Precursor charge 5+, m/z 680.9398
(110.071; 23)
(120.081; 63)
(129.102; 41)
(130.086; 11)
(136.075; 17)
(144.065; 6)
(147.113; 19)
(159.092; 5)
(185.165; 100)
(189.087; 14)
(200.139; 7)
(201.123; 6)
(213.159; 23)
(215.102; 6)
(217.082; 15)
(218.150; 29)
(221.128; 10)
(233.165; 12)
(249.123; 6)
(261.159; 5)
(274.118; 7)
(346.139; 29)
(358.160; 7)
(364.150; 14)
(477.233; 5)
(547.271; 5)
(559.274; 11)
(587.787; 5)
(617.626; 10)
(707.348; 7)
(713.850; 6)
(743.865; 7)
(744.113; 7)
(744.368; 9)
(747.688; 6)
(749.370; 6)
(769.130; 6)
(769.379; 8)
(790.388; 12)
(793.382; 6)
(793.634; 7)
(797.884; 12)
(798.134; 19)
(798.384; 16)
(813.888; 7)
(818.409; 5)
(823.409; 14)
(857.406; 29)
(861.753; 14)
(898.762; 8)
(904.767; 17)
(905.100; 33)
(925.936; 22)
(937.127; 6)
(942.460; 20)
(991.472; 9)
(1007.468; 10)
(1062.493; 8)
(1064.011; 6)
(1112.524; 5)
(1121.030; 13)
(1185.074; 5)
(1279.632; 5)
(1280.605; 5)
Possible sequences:
#1 LVDTFLEDVKNLYHSEAFSINFRDAEEAK, probability 0.99
Mods: none
Mass error: +0.1 ppm
Matched intensity: 81%
Backbone bonds with an ion: 18 of 28
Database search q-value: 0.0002
Protein: Alpha-1-antiproteinase (SERPINA1, P34955)
Order not fixed by the main ion series: L1-V2, D3-F5, E7-D8, S19-F22, R23-D24, A25-E27
Identified fragments:
| m/z | ion |
|---|---|
| 110.071 | imm. H |
| 120.081 | imm. F |
| 129.102 | y1-H2O |
| 130.086 | y1-NH3 |
| 136.075 | imm. Y |
| 147.113 | y1 |
| 185.165 | a2 |
| 189.087 | internal DT-CO |
| 200.139 | y2-H2O |
| 201.123 | y2-NH3 |
| 213.159 | b2 |
| 215.102 | internal VD |
| 217.082 | internal DT |
| 218.150 | y2 |
| 221.128 | internal TF-CO |
| 233.165 | internal FL-CO |
| 249.123 | internal TF |
| 261.159 | internal FL |
| 346.139 | internal DTF-H2O |
| 358.160 | internal LED |
| 364.150 | internal DTF |
| 477.233 | internal DTFL |
| 547.271 | y5 |
| 617.626 | y16+++ |
| 713.850 | y12++ |
| 747.688 | y19+++ |
| 749.370 | y13++ |
| 790.388 | y20+++ |
| 813.888 | y14++ |
| 823.409 | y21+++ |
| 857.406 | y15++ |
| 861.753 | b22+++ |
| 904.767 | y23+++ |
| 905.100 | y23+++ 13C |
| 925.936 | y16++ |
| 942.460 | y24+++ |
| 1007.468 | y17++ |
| 1062.493 | y9-NH3 |
| 1064.011 | y18++ |
| 1112.524 | y19-NH3++ |
| 1121.030 | y19++ |
| 1185.074 | y20++ |
| 1279.632 | y11 |

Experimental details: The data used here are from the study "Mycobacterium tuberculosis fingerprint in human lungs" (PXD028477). Organisms in this study: Homo sapiens and Mycobacterium tuberculosis H37Rv. Conditions of this sample: material: exhaled breath condensate; extract: total protein, trypsin digest. Digestion of the proteins employed trypsin. MS used: Q Exactive HF-X.